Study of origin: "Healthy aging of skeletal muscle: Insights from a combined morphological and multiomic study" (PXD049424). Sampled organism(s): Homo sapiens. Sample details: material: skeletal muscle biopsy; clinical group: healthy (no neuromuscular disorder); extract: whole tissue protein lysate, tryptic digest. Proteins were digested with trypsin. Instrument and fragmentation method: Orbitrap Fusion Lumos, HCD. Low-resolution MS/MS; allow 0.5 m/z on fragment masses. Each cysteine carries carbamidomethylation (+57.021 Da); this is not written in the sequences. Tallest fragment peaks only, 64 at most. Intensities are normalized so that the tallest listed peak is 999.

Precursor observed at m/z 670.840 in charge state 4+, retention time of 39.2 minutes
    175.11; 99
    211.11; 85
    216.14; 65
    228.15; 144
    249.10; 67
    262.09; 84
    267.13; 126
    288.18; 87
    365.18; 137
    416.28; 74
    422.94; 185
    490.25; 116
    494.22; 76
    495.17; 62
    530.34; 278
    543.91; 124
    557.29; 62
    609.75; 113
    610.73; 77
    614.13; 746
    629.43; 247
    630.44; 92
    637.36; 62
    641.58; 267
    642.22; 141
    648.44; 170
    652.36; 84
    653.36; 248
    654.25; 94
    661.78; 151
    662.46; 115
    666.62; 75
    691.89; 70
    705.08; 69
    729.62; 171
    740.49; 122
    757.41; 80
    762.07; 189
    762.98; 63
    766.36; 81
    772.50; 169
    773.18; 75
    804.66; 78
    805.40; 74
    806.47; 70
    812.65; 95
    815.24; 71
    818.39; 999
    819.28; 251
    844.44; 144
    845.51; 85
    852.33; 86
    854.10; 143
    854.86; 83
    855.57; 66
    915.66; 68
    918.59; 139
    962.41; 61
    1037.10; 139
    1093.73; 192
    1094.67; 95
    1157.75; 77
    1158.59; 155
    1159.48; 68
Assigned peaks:
175.11  y(1) +R
288.18  y(2) +L
416.28  y(3) +K
530.34  y(4) +N
629.43  y(5) +V
757.41  y(6) +Q
844.44  y(7) +S
422.94  y(7)²⁺
1157.75  y(10) +IAE
543.91  y(14)³⁺
653.36  y(17)³⁺ +EAE
1037.10  y(18)²⁺ +D
691.89  y(18)³⁺
1093.73  y(19)²⁺ +L
729.62  y(19)³⁺
772.50  y(20)³⁺ +E
228.15  b(2) +VQ
365.18  b(3) +H
494.22  b(4) +E
762.07  b(13)²⁺
854.10  b(15)²⁺ +IA
918.59  b(16)²⁺ +E
962.41  b(17)²⁺ +S
740.49  y(6)-NH3
211.11  b(2)-NH3
818.39  b(14)²⁺ or y(21)³⁺
630.44  y(5) iso1
845.51  y(7) iso1
Suggested sequence: VQHELDEAEERADIAESQVNKLR selected as M+1 (confidence 90%)
Mods: none | Chemical formula: C111H183N35O42 | Calculated monoisotopic mass: 2678.3260 Da | Matched intensity: 52% | Residues whose order the peaks leave open: V1-Q2, E7-E9, E10-D13, I14-A15